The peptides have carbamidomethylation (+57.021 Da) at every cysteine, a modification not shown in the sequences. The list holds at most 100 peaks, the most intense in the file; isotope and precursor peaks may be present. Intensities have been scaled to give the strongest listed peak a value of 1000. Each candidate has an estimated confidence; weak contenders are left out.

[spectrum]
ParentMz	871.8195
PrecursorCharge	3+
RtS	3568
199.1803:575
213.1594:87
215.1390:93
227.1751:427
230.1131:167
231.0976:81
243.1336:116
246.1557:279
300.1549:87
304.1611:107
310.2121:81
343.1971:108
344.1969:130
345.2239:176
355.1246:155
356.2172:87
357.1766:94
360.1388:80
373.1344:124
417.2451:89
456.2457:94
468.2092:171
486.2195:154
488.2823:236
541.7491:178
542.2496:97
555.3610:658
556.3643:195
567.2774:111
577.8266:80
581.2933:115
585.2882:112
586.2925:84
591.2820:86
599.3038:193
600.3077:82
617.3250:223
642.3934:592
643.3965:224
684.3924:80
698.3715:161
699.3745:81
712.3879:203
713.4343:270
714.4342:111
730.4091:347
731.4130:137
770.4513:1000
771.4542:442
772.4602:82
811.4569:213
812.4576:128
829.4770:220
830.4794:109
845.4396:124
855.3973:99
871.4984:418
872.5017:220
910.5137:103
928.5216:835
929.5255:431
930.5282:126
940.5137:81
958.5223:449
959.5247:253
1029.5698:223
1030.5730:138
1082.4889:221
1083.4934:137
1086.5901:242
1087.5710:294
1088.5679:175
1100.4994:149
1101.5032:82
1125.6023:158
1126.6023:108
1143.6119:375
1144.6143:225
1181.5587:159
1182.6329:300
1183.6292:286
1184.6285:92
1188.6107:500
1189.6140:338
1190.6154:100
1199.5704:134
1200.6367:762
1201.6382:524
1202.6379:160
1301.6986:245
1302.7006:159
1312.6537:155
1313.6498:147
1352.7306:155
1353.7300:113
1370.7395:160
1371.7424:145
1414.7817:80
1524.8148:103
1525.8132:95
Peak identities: 246.1557 (y2 +AR), 345.2239 (y3 +V), 555.3610 (y5 +PI), 642.3934 (y6 +S), 713.4343 (y7 +A), 770.4513 (y8 +G), 928.5216 (y10 +GT), 1029.5698 (y11 +T), 1086.5901 (y12 +G), 1143.6119 (y13 +G), 1200.6367 (y14 +G), 1370.7395 (y16 +GL), 227.1751 (b2 +LL), 356.2172 (b3 +E), 599.3038 (b6 +GAD), 712.3879 (b7 +L), 811.4569 (b8 +V), 958.5223 (b9 +F), 910.5137 (y10-H2O), 1125.6023 (y13-H2O), 1182.6329 (y14-H2O), 1352.7306 (y16-H2O), 1524.8148 (y18-H2O), 581.2933 (b6-H2O), 940.5137 (b9-H2O), 199.1803 (a2), 684.3924 (a7), 930.5282 (a9), 213.1594 (internal LV), 215.1390 (internal IT), 230.1131 (internal TAG), 243.1336 (internal LE), 300.1549 (internal LEG), 310.2121 (internal PIV), 343.1971 (internal ITAG), 357.1766 (internal GADL), 373.1344 (internal EGAD), 556.3643 (y5 M+1), 600.3077 (b6 M+1), 643.3965 (y6 M+1), 714.4342 (y7 M+1), 771.4542 (y8 M+1), 772.4602 (y8 M+2), 812.4576 (b8 M+1), 929.5255 (y10 M+1), 959.5247 (b9 M+1), 1030.5730 (y11 M+1), 1126.6023 (y13-H2O M+1), 1144.6143 (y13 M+1), 1183.6292 (y14-H2O M+1), 1184.6285 (y14-H2O M+2), 1201.6382 (y14 M+1), 1202.6379 (y14 M+2), 1353.7300 (y16-H2O M+1), 1371.7424 (y16 M+1), 1525.8132 (y18-H2O M+1)
Sequence: LLEGADLVFITAGLGGGTGTGASPIVAR
How sure: strong
Also possible: nothing close
Elemental formula: C116H193N31O37 | Explained intensity: 65% | Order not fixed by the main ion series: G4-D6, I10-A12, G13-L14, G19-T20, P24-I25, A27-R28
Another precursor seems to contribute: VVHGGEEFTGSVLITEEVIEALER [z=3] - 304.1611 (y2), 417.2451 (y3), 488.2823 (y4), 617.3250 (y5), 730.4091 (y6), 829.4770 (y7), 855.3973 (b8), 1100.4994 (b11), 1188.6107 (y10), 1199.5704 (b12), 1301.6986 (y11), 1312.6537 (b13), 1414.7817 (y12)

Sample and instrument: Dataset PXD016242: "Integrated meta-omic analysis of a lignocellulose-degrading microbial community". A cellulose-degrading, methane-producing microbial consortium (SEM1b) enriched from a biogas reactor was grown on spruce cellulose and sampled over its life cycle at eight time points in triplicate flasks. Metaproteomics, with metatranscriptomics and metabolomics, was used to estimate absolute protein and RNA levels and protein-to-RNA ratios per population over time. Peptides were produced with trypsin as the protease. Instrument: Q Exactive, HCD.